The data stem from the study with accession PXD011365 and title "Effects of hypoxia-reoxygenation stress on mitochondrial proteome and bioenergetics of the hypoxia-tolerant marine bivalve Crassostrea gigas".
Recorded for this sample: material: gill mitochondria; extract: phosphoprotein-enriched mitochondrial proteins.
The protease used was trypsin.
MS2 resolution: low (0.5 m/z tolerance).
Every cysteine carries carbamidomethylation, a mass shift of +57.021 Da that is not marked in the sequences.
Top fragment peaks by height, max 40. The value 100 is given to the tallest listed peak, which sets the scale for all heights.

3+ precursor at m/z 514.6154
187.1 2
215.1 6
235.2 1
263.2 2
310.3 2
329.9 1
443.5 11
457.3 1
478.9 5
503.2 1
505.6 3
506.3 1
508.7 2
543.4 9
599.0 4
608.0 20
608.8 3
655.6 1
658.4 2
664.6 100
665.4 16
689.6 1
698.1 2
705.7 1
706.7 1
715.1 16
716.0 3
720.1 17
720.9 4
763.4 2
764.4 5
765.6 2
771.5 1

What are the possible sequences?
LTIEEAGGIFNIHK
P(correct): 99%
Could also be: n/a

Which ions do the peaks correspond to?
- 664.6: y12^2+
- 608.0: y11^2+
- 715.1: y13^2+
- 443.5: y8^2+ or y12^3+
- 543.4: y10^2+
- 215.1: b2
- 478.9: y9^2+
- 599.0: y11-18^2+
- 658.4: y5
- 187.1: a2
- 310.3: b3-18